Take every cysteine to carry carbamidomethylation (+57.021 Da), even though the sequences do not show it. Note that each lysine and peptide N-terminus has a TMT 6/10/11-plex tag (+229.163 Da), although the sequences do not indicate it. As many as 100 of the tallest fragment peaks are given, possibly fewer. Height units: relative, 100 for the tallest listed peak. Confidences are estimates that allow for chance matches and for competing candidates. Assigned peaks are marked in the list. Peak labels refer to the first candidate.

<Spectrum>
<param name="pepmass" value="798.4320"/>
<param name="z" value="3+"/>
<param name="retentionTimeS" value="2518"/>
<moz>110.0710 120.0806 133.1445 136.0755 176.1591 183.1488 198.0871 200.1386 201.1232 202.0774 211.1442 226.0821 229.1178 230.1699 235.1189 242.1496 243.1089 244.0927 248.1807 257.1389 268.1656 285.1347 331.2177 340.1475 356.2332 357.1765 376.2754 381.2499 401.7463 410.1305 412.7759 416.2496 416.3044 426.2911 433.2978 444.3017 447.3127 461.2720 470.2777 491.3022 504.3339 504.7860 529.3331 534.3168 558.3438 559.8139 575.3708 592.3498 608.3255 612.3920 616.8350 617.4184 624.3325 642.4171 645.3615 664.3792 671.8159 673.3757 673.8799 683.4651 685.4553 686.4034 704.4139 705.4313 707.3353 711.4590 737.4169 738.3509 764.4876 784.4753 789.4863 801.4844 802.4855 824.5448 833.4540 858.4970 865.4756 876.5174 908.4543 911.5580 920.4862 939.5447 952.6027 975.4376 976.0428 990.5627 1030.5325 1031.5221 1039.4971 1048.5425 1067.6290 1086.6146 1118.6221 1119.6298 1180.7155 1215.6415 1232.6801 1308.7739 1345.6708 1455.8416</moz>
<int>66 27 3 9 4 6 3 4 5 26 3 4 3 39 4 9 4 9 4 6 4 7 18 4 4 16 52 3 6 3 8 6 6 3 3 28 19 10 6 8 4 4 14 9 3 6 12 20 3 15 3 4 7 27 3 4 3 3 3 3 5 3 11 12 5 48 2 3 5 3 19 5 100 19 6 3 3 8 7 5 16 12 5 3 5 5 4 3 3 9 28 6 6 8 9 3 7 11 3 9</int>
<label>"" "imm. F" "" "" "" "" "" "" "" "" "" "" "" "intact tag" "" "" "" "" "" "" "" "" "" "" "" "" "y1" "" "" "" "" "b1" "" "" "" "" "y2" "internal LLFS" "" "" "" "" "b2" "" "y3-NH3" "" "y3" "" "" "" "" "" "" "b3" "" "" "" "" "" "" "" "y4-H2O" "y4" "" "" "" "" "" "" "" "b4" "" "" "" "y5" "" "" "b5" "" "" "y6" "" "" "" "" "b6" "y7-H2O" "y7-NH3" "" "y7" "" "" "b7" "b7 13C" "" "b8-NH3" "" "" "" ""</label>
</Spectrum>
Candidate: WLLFSNQNIQSEEQAK (near certain)
Formula: C102[13C]8H171N25[15N]2O32 | Calculated monoisotopic mass: 2392.2793 Da | Mass error: -2.1 ppm | Share of listed intensity explained: 30% | Backbone bonds with an ion: 14 of 15 | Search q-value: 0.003 | Protein: Trigger factor (EU348_05580, A0A411DK03) | Measured neutral mass: 2392.274 Da | Residues the ladder does not order: N8-I9

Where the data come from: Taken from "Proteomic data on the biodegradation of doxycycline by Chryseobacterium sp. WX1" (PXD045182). The sample was prepared from Chryseobacterium sp. P567. Recorded for this sample: strain: WX1; material: cells; time: 24 h; medium: doxycycline degradation medium. Cleaved with trypsin. Mass spectrometer: Orbitrap Exploris 480. Fragmentation method: HCD.